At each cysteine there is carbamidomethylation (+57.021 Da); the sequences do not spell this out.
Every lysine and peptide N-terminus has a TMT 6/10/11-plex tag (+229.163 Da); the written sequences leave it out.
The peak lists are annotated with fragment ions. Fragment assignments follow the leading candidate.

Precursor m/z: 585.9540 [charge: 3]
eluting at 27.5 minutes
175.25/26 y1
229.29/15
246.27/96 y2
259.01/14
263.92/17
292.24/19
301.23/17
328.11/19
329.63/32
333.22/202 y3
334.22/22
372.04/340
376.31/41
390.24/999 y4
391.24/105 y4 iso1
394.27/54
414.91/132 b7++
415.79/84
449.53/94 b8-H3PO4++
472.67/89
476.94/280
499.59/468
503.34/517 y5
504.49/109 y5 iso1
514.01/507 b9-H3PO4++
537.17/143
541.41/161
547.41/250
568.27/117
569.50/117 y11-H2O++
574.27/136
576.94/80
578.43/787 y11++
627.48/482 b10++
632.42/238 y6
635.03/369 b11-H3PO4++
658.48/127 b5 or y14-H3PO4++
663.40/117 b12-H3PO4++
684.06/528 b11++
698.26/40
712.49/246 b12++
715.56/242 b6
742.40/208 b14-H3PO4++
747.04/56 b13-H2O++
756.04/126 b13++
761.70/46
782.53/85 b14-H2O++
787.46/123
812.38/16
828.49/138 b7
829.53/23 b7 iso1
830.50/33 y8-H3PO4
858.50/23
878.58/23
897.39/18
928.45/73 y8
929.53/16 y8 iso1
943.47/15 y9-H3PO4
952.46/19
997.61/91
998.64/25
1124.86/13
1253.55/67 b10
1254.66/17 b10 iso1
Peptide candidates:
#1 LNSGGGLS[Phospho]EELGSAR	near certain, 99%
Modified residues: phosphorylation on S8
Molecular formula: C66[13C]4H120N20[15N]O29P
Calculated monoisotopic mass: 1754.8403 Da
Source protein: Histone-lysine N-methyltransferase EHMT2 (EHMT2, Q96KQ7)
Location: 230-244
Observed mass: 1754.840 Da
Residues the ladder does not order: L1-G4, S8-E9

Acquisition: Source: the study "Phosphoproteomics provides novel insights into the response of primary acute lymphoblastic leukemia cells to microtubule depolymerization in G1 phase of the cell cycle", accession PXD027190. Species sampled: Homo sapiens. Cleaved with trypsin. Spectrometer: Orbitrap Fusion Lumos. Fragments were measured at unit resolution, so match them within 0.5 m/z.